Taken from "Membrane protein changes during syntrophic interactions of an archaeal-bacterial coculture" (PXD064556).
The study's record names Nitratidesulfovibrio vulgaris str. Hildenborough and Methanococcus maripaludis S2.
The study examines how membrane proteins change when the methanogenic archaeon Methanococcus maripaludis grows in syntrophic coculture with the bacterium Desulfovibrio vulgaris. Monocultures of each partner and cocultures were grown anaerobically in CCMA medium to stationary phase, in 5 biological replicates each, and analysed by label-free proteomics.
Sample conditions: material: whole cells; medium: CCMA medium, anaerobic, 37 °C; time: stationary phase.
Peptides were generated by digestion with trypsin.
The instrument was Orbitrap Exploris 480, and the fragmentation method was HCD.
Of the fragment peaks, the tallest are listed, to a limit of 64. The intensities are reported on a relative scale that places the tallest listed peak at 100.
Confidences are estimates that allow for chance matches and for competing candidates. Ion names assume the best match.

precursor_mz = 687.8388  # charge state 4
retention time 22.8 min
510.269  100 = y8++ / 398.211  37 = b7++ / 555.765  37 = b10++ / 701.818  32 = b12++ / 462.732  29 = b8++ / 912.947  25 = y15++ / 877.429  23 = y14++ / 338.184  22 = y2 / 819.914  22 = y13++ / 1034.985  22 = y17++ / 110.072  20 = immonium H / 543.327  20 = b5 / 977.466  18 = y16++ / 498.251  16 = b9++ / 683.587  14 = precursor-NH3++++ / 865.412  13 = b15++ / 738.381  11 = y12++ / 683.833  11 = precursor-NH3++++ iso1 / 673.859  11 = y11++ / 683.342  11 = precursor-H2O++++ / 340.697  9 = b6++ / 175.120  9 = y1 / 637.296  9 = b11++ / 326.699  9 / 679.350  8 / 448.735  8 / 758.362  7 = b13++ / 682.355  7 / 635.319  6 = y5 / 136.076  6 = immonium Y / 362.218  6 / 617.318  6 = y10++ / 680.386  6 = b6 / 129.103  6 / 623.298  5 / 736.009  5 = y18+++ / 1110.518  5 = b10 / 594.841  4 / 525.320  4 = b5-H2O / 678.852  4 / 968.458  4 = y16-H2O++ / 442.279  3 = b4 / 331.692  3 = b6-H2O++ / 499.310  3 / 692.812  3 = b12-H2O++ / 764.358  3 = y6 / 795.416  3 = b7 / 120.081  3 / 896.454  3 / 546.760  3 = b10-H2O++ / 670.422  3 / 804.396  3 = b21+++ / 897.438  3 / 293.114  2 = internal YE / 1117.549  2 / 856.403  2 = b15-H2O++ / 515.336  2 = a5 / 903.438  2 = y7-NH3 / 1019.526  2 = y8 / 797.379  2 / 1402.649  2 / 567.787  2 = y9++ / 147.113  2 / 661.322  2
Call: RLTATHDEADYEIVDVREPAEYR
Match confidence: 99%
Modified residues: none
Formula: C118H182N34O42
Monoisotopic mass: 2747.3151 Da
Mass error: +4.0 ppm
Matched intensity: 88%
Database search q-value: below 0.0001
Neutral mass: 2747.326 Da
Order taken from the database: R1-A4, V16-R17, P19-E21